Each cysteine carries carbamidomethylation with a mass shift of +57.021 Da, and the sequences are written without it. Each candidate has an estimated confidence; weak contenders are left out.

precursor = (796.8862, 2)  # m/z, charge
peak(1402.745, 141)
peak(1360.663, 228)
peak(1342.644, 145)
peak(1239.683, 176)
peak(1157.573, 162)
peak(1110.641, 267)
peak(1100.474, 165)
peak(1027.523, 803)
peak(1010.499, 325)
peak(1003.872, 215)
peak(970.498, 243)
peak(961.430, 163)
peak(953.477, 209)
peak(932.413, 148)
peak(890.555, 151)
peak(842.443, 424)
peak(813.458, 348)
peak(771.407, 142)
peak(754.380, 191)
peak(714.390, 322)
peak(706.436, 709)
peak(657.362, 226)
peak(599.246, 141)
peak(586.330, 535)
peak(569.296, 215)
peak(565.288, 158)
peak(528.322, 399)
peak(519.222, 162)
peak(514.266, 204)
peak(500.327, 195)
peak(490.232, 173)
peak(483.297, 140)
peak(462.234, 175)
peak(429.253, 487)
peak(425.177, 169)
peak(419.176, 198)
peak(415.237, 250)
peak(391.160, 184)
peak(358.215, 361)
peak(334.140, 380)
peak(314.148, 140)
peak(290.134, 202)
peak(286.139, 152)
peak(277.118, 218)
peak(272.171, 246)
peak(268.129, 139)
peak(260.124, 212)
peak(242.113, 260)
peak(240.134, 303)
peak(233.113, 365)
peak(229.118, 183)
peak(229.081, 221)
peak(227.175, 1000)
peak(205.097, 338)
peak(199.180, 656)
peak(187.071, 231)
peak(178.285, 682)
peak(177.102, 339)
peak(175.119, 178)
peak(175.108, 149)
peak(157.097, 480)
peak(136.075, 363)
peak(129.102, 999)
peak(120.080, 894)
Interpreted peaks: 233.113 is y2 +VD, 290.134 is y3 +G, 419.176 is y4 +E, 227.175 is b2 +LL, 358.215 is b3 +M, 429.253 is b4 +A, 528.322 is b5 +V, 657.362 is b6 +E, 771.407 is b7 +N, 842.443 is b8 +A, 970.498 is b9 +Q, 1027.523 is b10 +G, 1360.663 is b13 +FEG, 754.380 is b7-NH3, 953.477 is b9-NH3, 1010.499 is b10-NH3, 1157.573 is b11-NH3, 1342.644 is b13-H2O, 199.180 is a2, 500.327 is a5, 268.129 is internal-EGV-H2O, 286.139 is internal-EGV, 314.148 is internal-NAQ, 334.140 is internal-GFE, 391.160 is internal-GFEG, 415.237 is internal-LMAV, 120.080 is imm(F)
Putative peptide: LLMAVENAQGFEGVD - 99%
Formula: C69H109N17O24S; Precursor error: +1.7 ppm; Cleavages seen: 12 of 14; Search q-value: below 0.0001; Protein match: E3 ubiquitin-protein ligase NEDD4-like (NEDD4L, Q96PU5); Location: 961-975; Measured neutral mass: 1591.758 Da

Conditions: The sample was obtained from Homo sapiens. The digesting enzyme was trypsin. Instrument: Orbitrap Fusion Lumos; fragmentation: HCD.